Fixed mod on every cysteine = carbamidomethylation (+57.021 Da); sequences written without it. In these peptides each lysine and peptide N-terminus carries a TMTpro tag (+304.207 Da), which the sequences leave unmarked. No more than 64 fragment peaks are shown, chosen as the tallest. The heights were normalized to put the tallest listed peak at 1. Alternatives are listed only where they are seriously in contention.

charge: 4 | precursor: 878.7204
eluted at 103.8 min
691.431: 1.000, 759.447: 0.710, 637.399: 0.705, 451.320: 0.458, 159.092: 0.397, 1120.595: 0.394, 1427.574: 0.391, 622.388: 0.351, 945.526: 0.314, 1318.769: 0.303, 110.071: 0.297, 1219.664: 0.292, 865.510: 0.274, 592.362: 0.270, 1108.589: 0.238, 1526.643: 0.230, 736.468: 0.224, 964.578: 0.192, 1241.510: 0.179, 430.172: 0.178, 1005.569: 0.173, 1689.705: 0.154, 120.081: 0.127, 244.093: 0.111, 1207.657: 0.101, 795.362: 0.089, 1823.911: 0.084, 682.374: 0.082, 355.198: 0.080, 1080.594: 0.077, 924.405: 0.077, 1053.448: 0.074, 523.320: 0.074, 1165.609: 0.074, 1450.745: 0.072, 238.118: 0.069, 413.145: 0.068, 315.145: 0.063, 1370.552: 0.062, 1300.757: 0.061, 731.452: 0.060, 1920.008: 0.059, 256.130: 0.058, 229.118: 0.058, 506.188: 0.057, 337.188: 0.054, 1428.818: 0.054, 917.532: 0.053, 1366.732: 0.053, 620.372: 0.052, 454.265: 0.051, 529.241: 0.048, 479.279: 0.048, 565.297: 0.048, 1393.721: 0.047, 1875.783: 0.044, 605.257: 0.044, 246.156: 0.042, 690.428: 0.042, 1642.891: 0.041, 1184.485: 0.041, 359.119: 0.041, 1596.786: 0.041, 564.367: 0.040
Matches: {"SSIVWQDVFDDQVELQPGTVVEVWK": 0.99}
Mods: only the fixed ones
Formula: C149[13C]14H249N33[15N]4O48
Theoretical neutral mass: 3510.8532 Da
Intensity explained: 59%
Backbone bonds with an ion: 15 of 24
Fragment annotation:
691.431: 1.000 (b_4+), 759.447: 0.710 (?), 637.399: 0.705 (y_2+), 451.320: 0.458 (y_1+), 159.092: 0.397 (Imm-W), 1120.595: 0.394 (b_7+), 1427.574: 0.391 (?), 622.388: 0.351 (?), 945.526: 0.314 (?), 1318.769: 0.303 (y_9+), 110.071: 0.297 (?), 1219.664: 0.292 (b_8+), 865.510: 0.274 (y_4+), 592.362: 0.270 (b_3+), 1108.589: 0.238 (?), 1526.643: 0.230 (?), 736.468: 0.224 (y_3+), 964.578: 0.192 (y_5+), 1241.510: 0.179 (?), 430.172: 0.178 (int. WQD), 1005.569: 0.173 (b_6+), 1689.705: 0.154 (?), 120.081: 0.127 (Imm-F), 244.093: 0.111 (int. QD), 1207.657: 0.101 (?), 795.362: 0.089 (?), 1823.911: 0.084 (b_13+), 682.374: 0.082 (?), 355.198: 0.080 (int. PGTV), 1080.594: 0.077 (?), 924.405: 0.077 (?), 1053.448: 0.074 (?), 523.320: 0.074 (y_6-H2O++), 1165.609: 0.074 (?), 1450.745: 0.072 (?), 238.118: 0.069 (int. PGT-H2O), 413.145: 0.068 (?), 315.145: 0.063 (int. WQ), 1370.552: 0.062 (?), 1300.757: 0.061 (y_9-H2O+), 731.452: 0.060 (?), 1920.008: 0.059 (?), 256.130: 0.058 (int. PGT), 229.118: 0.058 (int. VE), 506.188: 0.057 (int. FDDQ), 337.188: 0.054 (?), 1428.818: 0.054 (y_10-H2O+), 917.532: 0.053 (?), 1366.732: 0.053 (b_9+), 620.372: 0.052 (y_2-NH3+), 454.265: 0.051 (int. PGTVV), 529.241: 0.048 (int. VWQD), 479.279: 0.048 (b_2+), 565.297: 0.048 (?), 1393.721: 0.047 (?), 1875.783: 0.044 (?), 605.257: 0.044 (?), 246.156: 0.042 (?), 690.428: 0.042 (?), 1642.891: 0.041 (?), 1184.485: 0.041 (?), 359.119: 0.041 (int. DDQ), 1596.786: 0.041 (b_11+), 564.367: 0.040 (a_3+)
Further peaks fit a co-eluting peptide: AFVHWYVGEGMEEGEFSEAR/3 at m/z 878.75, with 246.156 is y_2+; 622.388 is b_3+; 759.447 is b_4+; 795.362 is y_7+; 924.405 is y_8+; 945.526 is b_5+; 1053.448 is y_9+; 1108.589 is b_6+; 1184.485 is y_10+; 1207.657 is b_7+; 1241.510 is y_11+; 1370.552 is y_12+; 1393.721 is b_9+; 1427.574 is y_13+; 1450.745 is b_10+; 1526.643 is y_14+; 1689.705 is y_15+; 1875.783 is y_16+

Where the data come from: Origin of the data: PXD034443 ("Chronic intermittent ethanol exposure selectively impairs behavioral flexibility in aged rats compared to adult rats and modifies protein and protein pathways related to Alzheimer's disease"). Species: Rattus norvegicus. Recorded for this sample: material: hippocampus; time: young adult (8 weeks old at start); tmt mix: ethanol gavage and water gavage rats; fraction: 24. Digest: trypsin. Measurements were performed with Q Exactive HF as the instrument.